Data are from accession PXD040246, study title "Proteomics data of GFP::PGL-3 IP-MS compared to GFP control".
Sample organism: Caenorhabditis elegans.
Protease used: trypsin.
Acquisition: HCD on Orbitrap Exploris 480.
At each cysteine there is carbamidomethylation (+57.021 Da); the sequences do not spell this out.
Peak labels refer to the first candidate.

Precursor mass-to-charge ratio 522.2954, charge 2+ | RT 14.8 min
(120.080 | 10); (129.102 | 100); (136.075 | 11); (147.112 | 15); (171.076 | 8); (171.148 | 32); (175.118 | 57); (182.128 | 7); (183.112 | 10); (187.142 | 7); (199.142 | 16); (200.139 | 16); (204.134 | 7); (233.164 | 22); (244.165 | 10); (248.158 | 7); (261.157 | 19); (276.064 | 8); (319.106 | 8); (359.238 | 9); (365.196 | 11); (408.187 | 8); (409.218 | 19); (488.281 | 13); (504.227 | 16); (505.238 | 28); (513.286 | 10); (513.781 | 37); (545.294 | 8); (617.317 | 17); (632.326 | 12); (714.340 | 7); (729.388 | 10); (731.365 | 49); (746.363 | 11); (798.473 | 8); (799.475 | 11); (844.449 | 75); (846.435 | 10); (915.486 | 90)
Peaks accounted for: 175.12 y1; 182.13 b2-18; 183.11 b2-17; 200.14 b2; 359.24 y3; 488.28 y4; 513.29 prec-18^2+; 513.78 prec-17^2+; 617.32 y5; 714.34 y6-17; 731.37 y6; 844.45 y7; 915.49 y8
Potential peptides:
1. KALNEEALR | very high
Mods: none
Elemental formula: C44H78N14O15
Monoisotopic mass: 1042.5771 Da
Share of listed intensity explained: 48%
Source protein: ALG-1 (ain-2, H2KY58)
Residues: 362-370
Measured neutral mass: 1042.576 Da